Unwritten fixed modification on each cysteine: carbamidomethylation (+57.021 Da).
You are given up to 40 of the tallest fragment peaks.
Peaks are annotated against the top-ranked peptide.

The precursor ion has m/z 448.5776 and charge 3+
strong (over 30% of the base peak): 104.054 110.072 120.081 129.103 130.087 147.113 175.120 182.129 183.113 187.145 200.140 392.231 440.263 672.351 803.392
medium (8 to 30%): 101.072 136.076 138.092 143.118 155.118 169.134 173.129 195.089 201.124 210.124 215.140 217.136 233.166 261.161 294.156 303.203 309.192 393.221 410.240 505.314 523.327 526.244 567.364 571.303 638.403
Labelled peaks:
101.072 → a1
104.054 → imm M
110.072 → imm H
129.103 → y1-H2O
130.087 → y1-NH3
147.113 → y1
200.140 → a2
210.124 → b2-H2O
294.156 → int. HGV
303.203 → y3
309.192 → b3-H2O
410.240 → b4-H2O
440.263 → y4
523.327 → b5-H2O
571.303 → y5
672.351 → y6
803.392 → y7
Best match: QVVTLMTMHGVK
Probability: 99%
PTMs: none; Molecular formula: C58H102N16O16S2; Theoretical neutral mass: 1342.7101 Da; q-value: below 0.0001; Organism: Neurospora crassa; Observed mass: 1342.711 Da

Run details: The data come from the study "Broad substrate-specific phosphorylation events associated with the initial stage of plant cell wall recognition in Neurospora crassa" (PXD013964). The sample was prepared from Neurospora crassa. Sample details: strain: FGSC 2489; genotype: wild type; medium: Vogel's salts, pre-grown on 2% sucrose; treatment: D-xylose; dose: 2 mM; time: 2 minute. The protease used was trypsin. Instrument = Q Exactive.